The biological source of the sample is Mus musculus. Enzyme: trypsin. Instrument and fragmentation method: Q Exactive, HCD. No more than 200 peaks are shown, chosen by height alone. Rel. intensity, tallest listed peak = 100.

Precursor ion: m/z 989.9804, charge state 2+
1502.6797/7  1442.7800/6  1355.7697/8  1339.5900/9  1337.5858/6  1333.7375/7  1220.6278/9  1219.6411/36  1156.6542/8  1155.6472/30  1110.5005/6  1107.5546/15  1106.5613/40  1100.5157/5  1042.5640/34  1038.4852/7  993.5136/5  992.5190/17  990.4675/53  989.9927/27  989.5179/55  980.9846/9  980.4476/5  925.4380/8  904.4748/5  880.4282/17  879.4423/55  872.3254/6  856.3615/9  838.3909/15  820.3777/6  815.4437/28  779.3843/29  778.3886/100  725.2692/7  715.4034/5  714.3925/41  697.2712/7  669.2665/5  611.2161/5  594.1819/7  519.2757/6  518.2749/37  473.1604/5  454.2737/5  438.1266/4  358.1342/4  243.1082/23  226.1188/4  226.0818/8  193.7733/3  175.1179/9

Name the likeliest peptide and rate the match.
NQDDSSLLNLTPYPM[+15.9949]VR
Confidence in the match: 0.99

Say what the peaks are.
y6	778.3886
y7	879.4423
y6-CH4SO	714.3925
y9	1106.5613
y4	518.2749
y10	1219.6411
y9-CH4SO	1042.5640
y10-CH4SO	1155.6472
b2	243.1082
y8	992.5190
y1	175.1179
b8-NH3	856.3615
y10-CH4SO isotope	1156.6542
y12-CH4SO	1355.7697
b2-NH3	226.0818
y4 isotope	519.2757
y4-CH4SO	454.2737
y8 isotope	993.5136
b10	1100.5157
b4	473.1604
b3	358.1342

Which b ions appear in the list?
b2, b3, b4 and b10.

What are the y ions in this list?
y1, y4, y6, y7, y8, y9 and y10.

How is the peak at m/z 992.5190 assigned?
m/z 992.5190 represents y8, namely the last 8 residues (LTPYPMVR), charge 1+.